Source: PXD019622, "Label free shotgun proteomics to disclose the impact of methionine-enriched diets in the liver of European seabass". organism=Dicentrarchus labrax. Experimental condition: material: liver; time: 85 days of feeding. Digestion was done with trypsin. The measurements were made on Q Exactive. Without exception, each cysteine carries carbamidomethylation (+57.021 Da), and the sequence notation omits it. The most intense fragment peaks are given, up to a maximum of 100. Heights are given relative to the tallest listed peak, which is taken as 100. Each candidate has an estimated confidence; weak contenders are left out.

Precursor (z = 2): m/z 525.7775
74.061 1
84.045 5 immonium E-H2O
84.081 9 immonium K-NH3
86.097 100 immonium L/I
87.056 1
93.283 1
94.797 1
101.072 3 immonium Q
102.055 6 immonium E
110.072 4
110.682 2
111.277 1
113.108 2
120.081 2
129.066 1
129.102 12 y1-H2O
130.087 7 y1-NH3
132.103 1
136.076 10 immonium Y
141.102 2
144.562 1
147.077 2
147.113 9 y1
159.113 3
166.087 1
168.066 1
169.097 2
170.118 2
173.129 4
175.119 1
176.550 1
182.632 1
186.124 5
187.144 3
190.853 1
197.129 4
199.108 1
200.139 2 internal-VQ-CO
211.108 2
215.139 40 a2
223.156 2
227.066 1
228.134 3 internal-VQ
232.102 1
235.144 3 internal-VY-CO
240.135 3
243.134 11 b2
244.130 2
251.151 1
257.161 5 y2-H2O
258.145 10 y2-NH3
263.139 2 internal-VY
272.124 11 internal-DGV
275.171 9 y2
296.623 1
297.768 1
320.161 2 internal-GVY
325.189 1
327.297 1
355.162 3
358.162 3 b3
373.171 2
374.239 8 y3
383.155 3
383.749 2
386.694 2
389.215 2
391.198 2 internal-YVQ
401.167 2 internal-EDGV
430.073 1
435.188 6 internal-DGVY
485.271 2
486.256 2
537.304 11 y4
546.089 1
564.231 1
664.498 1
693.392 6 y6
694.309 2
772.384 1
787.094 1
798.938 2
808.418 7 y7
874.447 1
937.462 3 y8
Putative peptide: LEDGVYVQK
Confidence: 0.99
Molecular formula: C47H75N11O16
Theoretical neutral mass: 1049.5393 Da
Share of listed intensity explained: 75%
Bond coverage: 7 of 8
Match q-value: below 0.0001
Protein's organism: Dicentrarchus labrax
Residues the ladder does not order: G4-V5